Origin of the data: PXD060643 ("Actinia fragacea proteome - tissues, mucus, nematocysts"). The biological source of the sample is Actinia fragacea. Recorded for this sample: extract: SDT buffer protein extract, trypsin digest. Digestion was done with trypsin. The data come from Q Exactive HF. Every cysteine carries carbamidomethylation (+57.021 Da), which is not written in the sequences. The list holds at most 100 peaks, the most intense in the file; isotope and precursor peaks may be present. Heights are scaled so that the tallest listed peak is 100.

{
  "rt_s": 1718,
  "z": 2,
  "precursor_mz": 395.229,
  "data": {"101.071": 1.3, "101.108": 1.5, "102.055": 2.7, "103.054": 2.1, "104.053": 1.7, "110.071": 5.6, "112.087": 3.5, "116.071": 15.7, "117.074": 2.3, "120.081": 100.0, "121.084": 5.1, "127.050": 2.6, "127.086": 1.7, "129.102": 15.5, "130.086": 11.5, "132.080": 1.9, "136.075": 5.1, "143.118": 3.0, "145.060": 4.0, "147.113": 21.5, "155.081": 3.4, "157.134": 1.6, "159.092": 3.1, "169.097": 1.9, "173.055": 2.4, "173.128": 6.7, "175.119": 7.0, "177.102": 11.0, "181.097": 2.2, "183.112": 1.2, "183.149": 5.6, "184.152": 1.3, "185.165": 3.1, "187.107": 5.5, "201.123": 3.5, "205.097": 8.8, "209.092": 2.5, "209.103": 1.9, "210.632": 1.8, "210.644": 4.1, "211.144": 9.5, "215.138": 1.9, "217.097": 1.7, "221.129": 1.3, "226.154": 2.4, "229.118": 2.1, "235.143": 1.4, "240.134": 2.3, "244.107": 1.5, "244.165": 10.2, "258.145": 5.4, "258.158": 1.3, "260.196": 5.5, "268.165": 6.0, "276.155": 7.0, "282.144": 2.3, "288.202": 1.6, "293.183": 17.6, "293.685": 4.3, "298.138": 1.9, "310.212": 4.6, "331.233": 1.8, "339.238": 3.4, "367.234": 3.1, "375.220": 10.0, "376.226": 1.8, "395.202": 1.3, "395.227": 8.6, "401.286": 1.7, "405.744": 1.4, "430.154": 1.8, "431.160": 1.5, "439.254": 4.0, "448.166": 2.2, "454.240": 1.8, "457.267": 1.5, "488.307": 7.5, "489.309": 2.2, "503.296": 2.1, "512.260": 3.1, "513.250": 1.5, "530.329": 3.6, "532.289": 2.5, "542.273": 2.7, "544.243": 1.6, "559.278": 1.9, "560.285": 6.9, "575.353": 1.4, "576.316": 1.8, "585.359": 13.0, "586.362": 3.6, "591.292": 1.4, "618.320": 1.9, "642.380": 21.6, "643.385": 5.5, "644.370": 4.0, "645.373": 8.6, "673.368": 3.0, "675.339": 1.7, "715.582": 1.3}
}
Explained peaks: {"101.108": "imm K", "102.055": "imm E", "120.081": "imm F", "121.084": "imm F iso1", "127.086": "internal GP-CO", "129.102": "y1-H2O", "130.086": "y1-NH3", "147.113": "y1", "155.081": "internal GP", "177.102": "a2", "183.149": "internal PL-CO", "184.152": "internal PL-CO iso1", "201.123": "internal VE-CO", "205.097": "b2", "211.144": "internal PL", "229.118": "internal VE", "258.145": "y2-H2O", "268.165": "internal GPL", "276.155": "y2", "293.183": "y5++", "293.685": "y5++ iso1", "310.212": "internal PLV", "367.234": "internal GPLV", "375.220": "y3", "376.226": "y3 iso1", "395.227": "parent++", "439.254": "internal PLVE", "488.307": "y4", "489.309": "y4 iso1", "585.359": "y5", "586.362": "y5 iso1", "642.380": "y6", "643.385": "y6 iso1"}
Suggested sequence: FGPLVEK (confidence 0.99)
Elemental formula: C38H60N8O10
Matched intensity: 62%
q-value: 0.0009
Source protein: Uncharacterized protein LOC116308967 (LOC116308967, A0A6P8J5F5)
Residues the ladder does not order: none